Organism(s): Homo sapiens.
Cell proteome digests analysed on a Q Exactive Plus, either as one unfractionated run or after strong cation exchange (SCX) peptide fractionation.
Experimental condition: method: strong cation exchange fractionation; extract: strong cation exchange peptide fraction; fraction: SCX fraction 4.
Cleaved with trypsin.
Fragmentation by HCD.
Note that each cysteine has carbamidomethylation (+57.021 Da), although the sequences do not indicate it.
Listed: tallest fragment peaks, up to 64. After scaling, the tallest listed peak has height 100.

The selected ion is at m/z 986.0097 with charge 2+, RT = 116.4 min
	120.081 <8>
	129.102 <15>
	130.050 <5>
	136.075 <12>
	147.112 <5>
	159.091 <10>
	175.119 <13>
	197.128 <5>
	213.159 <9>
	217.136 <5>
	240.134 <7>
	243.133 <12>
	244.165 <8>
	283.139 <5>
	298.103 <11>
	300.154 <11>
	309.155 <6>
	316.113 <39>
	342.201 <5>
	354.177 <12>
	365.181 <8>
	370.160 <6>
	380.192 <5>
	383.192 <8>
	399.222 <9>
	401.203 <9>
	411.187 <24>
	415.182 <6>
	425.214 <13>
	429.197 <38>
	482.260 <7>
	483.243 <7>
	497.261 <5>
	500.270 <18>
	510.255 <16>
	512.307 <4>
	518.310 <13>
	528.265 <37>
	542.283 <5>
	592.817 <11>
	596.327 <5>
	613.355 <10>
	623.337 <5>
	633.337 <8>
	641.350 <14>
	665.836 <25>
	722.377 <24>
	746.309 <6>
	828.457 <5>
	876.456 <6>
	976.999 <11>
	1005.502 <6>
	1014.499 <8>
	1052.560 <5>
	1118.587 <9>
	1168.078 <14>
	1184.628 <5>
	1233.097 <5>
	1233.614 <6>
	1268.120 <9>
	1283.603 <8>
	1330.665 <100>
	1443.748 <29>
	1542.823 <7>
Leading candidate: EGELVLPDLEKDDMIVR [0.99]
PTMs: none | Elemental formula: C85H143N21O30S | Precursor error: +0.9 ppm | Bonds covered: 11 of 16 | Organism: Homo sapiens | Residues the ladder does not order: E1-E3, K11-D12, M14-V16
Marked peaks:
	120.081 <8> n/a
	129.102 <15> n/a
	130.050 <5> n/a
	136.075 <12> n/a
	147.112 <5> n/a
	159.091 <10> n/a
	175.119 <13> y(1)
	197.128 <5> n/a
	213.159 <9> internal LV
	217.136 <5> n/a
	240.134 <7> n/a
	243.133 <12> internal EL
	244.165 <8> n/a
	283.139 <5> n/a
	298.103 <11> b(3)-H2O
	300.154 <11> internal GEL
	309.155 <6> n/a
	316.113 <39> b(3)
	342.201 <5> internal ELV
	354.177 <12> n/a
	365.181 <8> n/a
	370.160 <6> n/a
	380.192 <5> n/a
	383.192 <8> n/a
	399.222 <9> internal GELV
	401.203 <9> a(4)
	411.187 <24> b(4)-H2O
	415.182 <6> n/a
	425.214 <13> n/a
	429.197 <38> b(4)
	482.260 <7> n/a
	483.243 <7> n/a
	497.261 <5> n/a
	500.270 <18> a(5)
	510.255 <16> b(5)-H2O
	512.307 <4> n/a
	518.310 <13> y(4)
	528.265 <37> b(5)
	542.283 <5> n/a
	592.817 <11> n/a
	596.327 <5> n/a
	613.355 <10> a(6)
	623.337 <5> b(6)-H2O
	633.337 <8> y(5)
	641.350 <14> b(6)
	665.836 <25> y(11)^2
	722.377 <24> y(12)^2
	746.309 <6> n/a
	828.457 <5> y(14)^2
	876.456 <6> y(7)
	976.999 <11> p-H2O^2
	1005.502 <6> y(8)
	1014.499 <8> n/a
	1052.560 <5> n/a
	1118.587 <9> y(9)
	1168.078 <14> n/a
	1184.628 <5> n/a
	1233.097 <5> n/a
	1233.614 <6> y(10)
	1268.120 <9> n/a
	1283.603 <8> n/a
	1330.665 <100> y(11)
	1443.748 <29> y(12)
	1542.823 <7> y(13)